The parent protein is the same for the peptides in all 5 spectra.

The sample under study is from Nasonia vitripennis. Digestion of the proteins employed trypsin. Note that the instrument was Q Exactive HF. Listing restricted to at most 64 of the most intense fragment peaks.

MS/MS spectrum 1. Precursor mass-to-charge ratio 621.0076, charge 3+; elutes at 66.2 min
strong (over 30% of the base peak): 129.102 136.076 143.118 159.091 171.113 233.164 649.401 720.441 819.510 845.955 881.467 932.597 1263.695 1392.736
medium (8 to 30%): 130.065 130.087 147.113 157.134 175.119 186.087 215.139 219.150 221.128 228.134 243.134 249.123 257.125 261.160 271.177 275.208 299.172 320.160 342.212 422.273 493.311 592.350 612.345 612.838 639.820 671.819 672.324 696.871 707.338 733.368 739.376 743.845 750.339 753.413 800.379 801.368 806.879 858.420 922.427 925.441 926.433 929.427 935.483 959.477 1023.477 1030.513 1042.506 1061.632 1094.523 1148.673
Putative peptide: VAGGALEDSELVAGVAFKK 99%
Assigned peaks: 147.113 (y1 +K), 275.208 (y2 +K), 422.273 (y3 +F), 493.311 (y4 +A), 649.401 (y6 +GV), 720.441 (y7 +A), 819.510 (y8 +V), 932.597 (y9 +L), 1061.632 (y10 +E), 1148.673 (y11 +S), 1263.695 (y12 +D), 1392.736 (y13 +E), 696.871 (y13(2+)), 753.413 (y14(2+) +L), 845.955 (y17(2+) +GGA), 881.467 (y18(2+) +A), 171.113 (b2 +VA), 228.134 (b3 +G), 800.379 (b9), 929.427 (b10 +E), 1042.506 (b11 +L), 129.102 (y1-H2O), 130.087 (y1-NH3), 143.118 (a2), 186.087 (internal AGG), 215.139 (internal LE-CO), 243.134 (internal LE), 257.125 (internal AGGA), 299.172 (internal GGAL)

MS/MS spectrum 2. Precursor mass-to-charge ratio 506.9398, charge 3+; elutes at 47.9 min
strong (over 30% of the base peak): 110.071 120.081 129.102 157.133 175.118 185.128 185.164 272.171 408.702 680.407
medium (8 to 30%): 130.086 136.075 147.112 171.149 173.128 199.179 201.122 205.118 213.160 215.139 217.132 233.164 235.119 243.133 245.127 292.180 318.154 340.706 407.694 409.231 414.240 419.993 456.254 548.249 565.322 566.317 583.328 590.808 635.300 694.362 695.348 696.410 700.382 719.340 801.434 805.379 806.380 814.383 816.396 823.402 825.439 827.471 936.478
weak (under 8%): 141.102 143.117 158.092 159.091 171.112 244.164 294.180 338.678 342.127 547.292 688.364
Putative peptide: [-17.0265]-QVKPFIEEGVHPR 99%
Assigned peaks: 175.118 (y1 +R), 272.171 (y2 +P), 409.231 (y3 +H), 205.118 (y3(2+)), 565.322 (y5 +GV), 694.362 (y6 +E), 823.402 (y7 +E), 936.478 (y8 +I), 590.808 (y10(2+) +PF), 583.328 (b5), 696.410 (b6 +I), 825.439 (b7 +E), 158.092 (y1-NH3), 338.678 (y6-H2O(2+)), 806.380 (y7-NH3), 110.071 (imm. H), 120.081 (imm. F)

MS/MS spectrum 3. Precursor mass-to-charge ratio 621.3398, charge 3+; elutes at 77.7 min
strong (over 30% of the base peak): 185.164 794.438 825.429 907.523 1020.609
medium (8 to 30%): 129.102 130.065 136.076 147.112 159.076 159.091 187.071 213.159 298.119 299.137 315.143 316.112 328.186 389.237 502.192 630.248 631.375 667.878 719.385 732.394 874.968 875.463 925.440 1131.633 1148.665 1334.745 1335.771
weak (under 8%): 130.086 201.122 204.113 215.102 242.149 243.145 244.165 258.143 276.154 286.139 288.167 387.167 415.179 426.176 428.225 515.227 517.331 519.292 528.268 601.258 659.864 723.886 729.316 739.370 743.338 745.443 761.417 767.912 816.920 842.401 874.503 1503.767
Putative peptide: IVDAEWQILYNKLEK 99%
Assigned peaks: 147.112 (y1 +K), 276.154 (y2 +E), 389.237 (y3 +L), 517.331 (y4 +K), 631.375 (y5 +N), 794.438 (y6 +Y), 907.523 (y7 +L), 1020.609 (y8 +I), 1148.665 (y9 +Q), 1334.745 (y10 +W), 667.878 (y10(2+)), 732.394 (y11(2+) +E), 767.912 (y12(2+) +A), 825.429 (y13(2+) +D), 874.968 (y14(2+) +V), 213.159 (b2 +IV), 328.186 (b3 +D), 528.268 (b5 +AE), 842.401 (b7 +WQ), 129.102 (y1-H2O), 130.086 (y1-NH3), 258.143 (y2-H2O), 1131.633 (y9-NH3), 723.886 (y11-NH3(2+)), 816.920 (y13-NH3(2+)), 185.164 (a2), 159.076 (internal DA-CO), 187.071 (internal DA), 215.102 (internal VD), 242.149 (internal QI), 243.145 (internal NK), 286.139 (internal VDA), 315.143 (internal WQ), 316.112 (internal DAE), 387.167 (internal AEW), 415.179 (internal VDAE), 428.225 (internal WQI), 502.192 (internal DAEW), 515.227 (internal AEWQ), 519.292 (internal LYNK), 136.076 (imm. Y), 159.091 (imm. W), 875.463 (y14(2+) 13C)

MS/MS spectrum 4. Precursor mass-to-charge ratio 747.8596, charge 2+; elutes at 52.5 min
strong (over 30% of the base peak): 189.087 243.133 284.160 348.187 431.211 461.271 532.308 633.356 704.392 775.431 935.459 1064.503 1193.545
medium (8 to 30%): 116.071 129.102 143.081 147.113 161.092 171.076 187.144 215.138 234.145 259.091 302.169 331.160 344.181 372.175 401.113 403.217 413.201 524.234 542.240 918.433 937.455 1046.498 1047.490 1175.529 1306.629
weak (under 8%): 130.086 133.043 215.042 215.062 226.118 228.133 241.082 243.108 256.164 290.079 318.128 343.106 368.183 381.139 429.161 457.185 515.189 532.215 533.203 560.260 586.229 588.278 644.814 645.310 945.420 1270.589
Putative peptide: STLEEC[+57.0215]AATALNSK 99%
Assigned peaks: 147.113 (y1 +K), 234.145 (y2 +S), 348.187 (y3 +N), 461.271 (y4 +L), 532.308 (y5 +A), 633.356 (y6 +T), 704.392 (y7 +A), 775.431 (y8 +A), 935.459 (y9 +C[+57.0215]), 1064.503 (y10 +E), 1193.545 (y11 +E), 1306.629 (y12 +L), 189.087 (b2 +ST), 302.169 (b3 +L), 431.211 (b4 +E), 560.260 (b5 +E), 129.102 (y1-H2O), 130.086 (y1-NH3), 331.160 (y3-NH3), 918.433 (y9-NH3), 1046.498 (y10-H2O), 1175.529 (y11-H2O), 644.814 (y12-H2O(2+)), 645.310 (y12-NH3(2+)), 171.076 (b2-H2O), 284.160 (b3-H2O), 413.201 (b4-H2O), 542.240 (b5-H2O), 161.092 (a2), 403.217 (a4), 143.081 (internal AA), 187.144 (internal TL-CO), 215.138 (internal TL), 228.133 (internal LN), 241.082 (internal EE-H2O), 243.133 (internal LE), 259.091 (internal EE), 290.079 (internal EC[+57.0215]), 344.181 (internal TLE), 372.175 (internal LEE), 133.043 (imm. C(cam))

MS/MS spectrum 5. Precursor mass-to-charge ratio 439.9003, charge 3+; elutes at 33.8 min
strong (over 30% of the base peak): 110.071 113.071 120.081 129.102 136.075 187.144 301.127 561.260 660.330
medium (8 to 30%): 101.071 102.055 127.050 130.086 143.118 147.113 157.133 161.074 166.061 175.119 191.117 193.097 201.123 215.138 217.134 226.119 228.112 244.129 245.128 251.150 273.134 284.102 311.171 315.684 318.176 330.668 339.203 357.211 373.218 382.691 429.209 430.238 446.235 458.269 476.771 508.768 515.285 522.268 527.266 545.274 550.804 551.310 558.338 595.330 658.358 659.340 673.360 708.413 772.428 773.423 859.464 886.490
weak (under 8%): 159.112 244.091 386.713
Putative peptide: GMDKLIVDQNGK 99%
Assigned peaks: 147.113 (y1 +K), 318.176 (y3 +NG), 446.235 (y4 +Q), 561.260 (y5 +D), 660.330 (y6 +V), 330.668 (y6(2+)), 886.490 (y8 +LI), 545.274 (b5), 658.358 (b6 +I), 129.102 (y1-H2O), 130.086 (y1-NH3), 429.209 (y4-NH3), 527.266 (b5-H2O), 161.074 (a2), 659.340 (precursor(2+)), 357.211 (internal DKL), 101.071 (imm. Q)
Likely interfering peptide: TLAGLSVDGKPTR, charge 3, m/z 438.92; its peaks: 175.119 (y1), 215.138 (b2), 373.218 (y3), 558.338 (y5), 673.360 (y6), 772.428 (y7), 859.464 (y8)

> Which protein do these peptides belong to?
T-complex protein 1 subunit eta (A0A7M6UCQ1).

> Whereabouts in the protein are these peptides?
GMDKLIVDQNGK (43-54), QVKPFIEEGVHPR (106-118), STLEECAATALNSK (152-165), VAGGALEDSELVAGVAFKK (199-217), IVDAEWQILYNKLEK (265-279).

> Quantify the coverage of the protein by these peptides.
73 of 541 amino acid residues (13%).